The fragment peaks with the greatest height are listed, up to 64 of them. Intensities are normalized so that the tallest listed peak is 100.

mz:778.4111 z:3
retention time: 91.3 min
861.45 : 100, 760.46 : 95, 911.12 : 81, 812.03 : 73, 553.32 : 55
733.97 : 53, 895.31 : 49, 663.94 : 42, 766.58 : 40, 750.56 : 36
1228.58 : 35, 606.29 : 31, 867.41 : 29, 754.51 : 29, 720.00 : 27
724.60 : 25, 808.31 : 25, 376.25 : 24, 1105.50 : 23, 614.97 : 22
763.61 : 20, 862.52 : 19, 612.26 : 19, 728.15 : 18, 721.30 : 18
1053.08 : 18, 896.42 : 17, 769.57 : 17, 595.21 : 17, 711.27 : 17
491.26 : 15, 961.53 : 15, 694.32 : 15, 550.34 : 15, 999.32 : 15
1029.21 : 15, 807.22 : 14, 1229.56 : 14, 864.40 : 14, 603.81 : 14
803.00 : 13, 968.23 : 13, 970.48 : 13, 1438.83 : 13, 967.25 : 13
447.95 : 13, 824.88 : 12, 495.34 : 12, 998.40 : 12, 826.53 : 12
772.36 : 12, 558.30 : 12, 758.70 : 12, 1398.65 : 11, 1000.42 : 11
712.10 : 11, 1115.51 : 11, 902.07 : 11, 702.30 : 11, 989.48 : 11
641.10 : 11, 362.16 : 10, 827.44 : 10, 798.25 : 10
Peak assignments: y1 376.25, y2 491.26, y8^2+ 553.32, y9^2+ 603.81, y3 606.29, b6 612.26, b11^2+ 614.97, b7-NH3 694.32, b7 711.27, b13^2+ 720.00, y4 721.30, y11^2+ 733.97, b14-H2O^2+ 754.51, b14^2+ 763.61, prec-H2O^3+ 772.36, y12-H2O^2+ 803.00, b15^2+ 807.22, y5 808.31, y12^2+ 812.03, y13^2+ 861.45, b16^2+ 864.40, b8 867.41, y6 895.31, y6 isotope 896.42, y14-H2O^2+ 902.07, y14^2+ 911.12, b18-H2O^2+ 970.48, y17^2+ 1053.08, y8 1105.50, b11 1228.58, b11 isotope 1229.56, b13 1438.83
Top hit: IDGNLVVRPYTPISSDDDK[TMT6plex]
Posterior probability: 99%
Not ruled out: n/a
Formula: C99[13C]4H166N25[15N]O35
Monoisotopic mass: 2332.2113 Da
Matched intensity: 61%
Backbone bonds with an ion: 13 of 18
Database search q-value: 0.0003
From protein: NADH-cytochrome b5 reductase 3 (CYB5R3, P00387)
Position in protein: 85-103
Organism: Homo sapiens
Residues the ladder does not order: I1-D2, G3-L5, P9-Y10, P12-I13

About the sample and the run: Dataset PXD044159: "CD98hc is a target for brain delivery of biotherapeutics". Source organism: Homo sapiens. Proteolysis: trypsin. Acquisition details: instrument Orbitrap Fusion, fragmentation CID. Fragment masses are of low resolution, good to about 0.5 m/z.